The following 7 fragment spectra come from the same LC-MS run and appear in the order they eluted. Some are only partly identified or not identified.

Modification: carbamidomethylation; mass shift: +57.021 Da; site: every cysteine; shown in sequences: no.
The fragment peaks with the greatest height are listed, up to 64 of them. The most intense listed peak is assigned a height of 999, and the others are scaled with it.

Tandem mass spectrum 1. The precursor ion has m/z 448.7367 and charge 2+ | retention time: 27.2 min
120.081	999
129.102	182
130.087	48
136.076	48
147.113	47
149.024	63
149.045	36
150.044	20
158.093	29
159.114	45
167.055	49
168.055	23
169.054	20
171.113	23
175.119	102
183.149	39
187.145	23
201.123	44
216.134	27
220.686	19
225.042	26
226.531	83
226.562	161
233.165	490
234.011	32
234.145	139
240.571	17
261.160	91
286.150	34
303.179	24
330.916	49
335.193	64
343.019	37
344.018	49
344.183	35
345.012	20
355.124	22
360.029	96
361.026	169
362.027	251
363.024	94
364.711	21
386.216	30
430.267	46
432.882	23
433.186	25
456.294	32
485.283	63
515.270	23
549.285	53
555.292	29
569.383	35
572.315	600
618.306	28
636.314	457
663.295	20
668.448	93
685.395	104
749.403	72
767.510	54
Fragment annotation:
| m/z | ion |
|---|---|
| 120.081 | imm F |
| 158.093 | y1-NH3 |
| 175.119 | y1 |
| 201.123 | int LS |
| 233.165 | a2 |
| 261.160 | b2 |
| 286.150 | y2-NH3 |
| 303.179 | y2 |
| 386.216 | y3-CH4SO |
| 433.186 | y3-NH3 |
| 485.283 | y4-CH4SO |
| 549.285 | y4 |
| 572.315 | y5-CH4SO |
| 618.306 | y5-H2O |
| 636.314 | y5 |
| 749.403 | y6 |
Best hit: FLSVM(+15.99)QR [98%]
Bonds covered: 5 of 6
Measured neutral mass: 895.459 Da

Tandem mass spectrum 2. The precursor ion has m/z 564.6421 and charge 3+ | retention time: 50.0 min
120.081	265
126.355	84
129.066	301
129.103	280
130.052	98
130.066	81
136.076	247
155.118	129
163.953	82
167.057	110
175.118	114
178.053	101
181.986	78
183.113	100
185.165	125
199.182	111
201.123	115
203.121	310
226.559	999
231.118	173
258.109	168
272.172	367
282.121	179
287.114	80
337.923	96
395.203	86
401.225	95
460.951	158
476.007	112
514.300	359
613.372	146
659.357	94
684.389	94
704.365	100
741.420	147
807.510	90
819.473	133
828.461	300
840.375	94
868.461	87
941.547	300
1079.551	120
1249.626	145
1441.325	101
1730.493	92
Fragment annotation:
| m/z | ion |
|---|---|
| 129.066 | b2 |
| 175.118 | y1 |
| 258.109 | b3 |
| 272.172 | y2 |
| 282.121 | int GSH |
| 395.203 | int GSHI |
| 514.300 | y4 |
| 613.372 | y5 |
| 741.420 | y7 |
| 828.461 | y8 |
| 941.547 | y9 |
| 1079.551 | b12 |
Best hit: GAEVGSHILSGAVIEPR [99%]
Bonds covered: 9 of 16
Measured neutral mass: 1690.904 Da

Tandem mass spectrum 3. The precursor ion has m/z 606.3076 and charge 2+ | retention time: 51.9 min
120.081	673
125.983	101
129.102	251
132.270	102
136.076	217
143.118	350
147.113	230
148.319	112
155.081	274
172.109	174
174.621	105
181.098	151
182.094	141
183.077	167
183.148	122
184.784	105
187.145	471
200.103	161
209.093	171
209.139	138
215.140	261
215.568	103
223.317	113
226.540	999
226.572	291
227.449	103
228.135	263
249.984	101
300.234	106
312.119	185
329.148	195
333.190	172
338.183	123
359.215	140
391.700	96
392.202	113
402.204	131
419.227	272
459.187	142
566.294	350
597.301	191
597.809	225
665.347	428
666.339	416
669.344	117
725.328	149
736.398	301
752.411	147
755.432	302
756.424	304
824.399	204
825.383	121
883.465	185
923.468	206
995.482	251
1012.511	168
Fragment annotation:
| m/z | ion |
|---|---|
| 120.081 | imm F |
| 129.102 | y1-H2O |
| 147.113 | y1 |
| 172.109 | a2 |
| 182.094 | b2-H2O |
| 183.077 | b2-NH3 |
| 200.103 | b2 |
| 312.119 | b3-NH3 |
| 329.148 | b3 |
| 333.190 | y6++ |
| 402.204 | y4-NH3 |
| 419.227 | y4 |
| 459.187 | b4-NH3 |
| 566.294 | y5 |
| 597.301 | precursor-H2O++ |
| 597.809 | precursor-H2O++ 13C |
| 736.398 | y7 |
| 883.465 | y8 |
| 995.482 | y9-NH3 |
| 1012.511 | y9 |
Best hit: QAEFAVFSNAK [99%]
Bonds covered: 7 of 10
Measured neutral mass: 1210.601 Da

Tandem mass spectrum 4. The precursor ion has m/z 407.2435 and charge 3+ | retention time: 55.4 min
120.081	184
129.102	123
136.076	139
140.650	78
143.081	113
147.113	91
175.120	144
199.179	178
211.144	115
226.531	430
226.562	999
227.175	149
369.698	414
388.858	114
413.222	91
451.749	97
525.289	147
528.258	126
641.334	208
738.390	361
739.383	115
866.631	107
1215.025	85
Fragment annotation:
| m/z | ion |
|---|---|
| 143.081 | b2 |
| 175.120 | y1 |
| 369.698 | y6++ |
| 413.222 | y3 |
| 528.258 | y4 |
| 641.334 | y5 |
| 738.390 | y6 |
Best hit: AALLLPLDTHR [99%]
Bonds covered: 6 of 10
Measured neutral mass: 1218.709 Da

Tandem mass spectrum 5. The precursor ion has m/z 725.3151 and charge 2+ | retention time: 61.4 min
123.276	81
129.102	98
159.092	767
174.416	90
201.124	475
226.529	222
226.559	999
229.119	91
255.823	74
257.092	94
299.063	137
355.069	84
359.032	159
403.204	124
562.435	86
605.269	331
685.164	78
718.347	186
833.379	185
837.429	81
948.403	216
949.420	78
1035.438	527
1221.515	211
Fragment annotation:
| m/z | ion |
|---|---|
| 159.092 | imm W |
| 201.124 | a2 |
| 229.119 | b2 |
| 403.204 | y4 |
| 605.269 | y6 |
| 718.347 | y7 |
| 833.379 | y8 |
| 948.403 | y9 |
| 1035.438 | y10 |
| 1221.515 | y11 |
Best hit: DIWSDDISDNGGR [99%]
Bonds covered: 7 of 12
Measured neutral mass: 1448.616 Da

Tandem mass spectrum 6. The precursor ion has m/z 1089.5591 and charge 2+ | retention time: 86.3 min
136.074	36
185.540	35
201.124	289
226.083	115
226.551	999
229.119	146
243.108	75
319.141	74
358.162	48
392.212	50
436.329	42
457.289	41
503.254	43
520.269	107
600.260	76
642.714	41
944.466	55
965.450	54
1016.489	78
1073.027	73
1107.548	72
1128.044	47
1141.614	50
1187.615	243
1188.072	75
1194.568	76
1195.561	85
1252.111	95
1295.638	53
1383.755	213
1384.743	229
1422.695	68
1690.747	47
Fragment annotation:
| m/z | ion |
|---|---|
| 136.074 | imm Y |
| 319.141 | b3 |
| 503.254 | b5 |
| 1187.615 | y11 |
| 1383.755 | y13 |
Best hit: GNFIAEYPVPSPVYSAIEPK [60%] / anything else [40%]
Measured neutral mass: 2177.104 Da
Probable co-eluting peptide: DIENQYETQITQIEHEVSSSGQEVQSSAK [z=3] - b2 229.119, b3 358.162, y4 392.212, y5 520.269, b5 600.260, y12 1194.568

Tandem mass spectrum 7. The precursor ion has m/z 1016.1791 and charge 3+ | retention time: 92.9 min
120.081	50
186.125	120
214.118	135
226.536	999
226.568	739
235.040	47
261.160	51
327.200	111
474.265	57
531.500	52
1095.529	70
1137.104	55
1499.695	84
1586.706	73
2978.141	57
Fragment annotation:
| m/z | ion |
|---|---|
| 120.081 | imm F |
| 186.125 | a2 |
| 214.118 | b2 |
| 327.200 | b3 |
| 474.265 | b4 |
| 1499.695 | y13 |
| 1586.706 | y14 |
Best hit: NVLFVIATPDVYKSPNSDCYIVFGEAK [60%] / anything else [40%]
Measured neutral mass: 3045.515 Da

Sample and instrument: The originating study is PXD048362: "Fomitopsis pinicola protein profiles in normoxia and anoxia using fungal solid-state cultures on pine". The sample derives from Fomitopsis pinicola. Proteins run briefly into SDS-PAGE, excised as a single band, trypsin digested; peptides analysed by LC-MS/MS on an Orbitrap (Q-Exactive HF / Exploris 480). The protease used was trypsin. Note that the instrument was Orbitrap Exploris 480.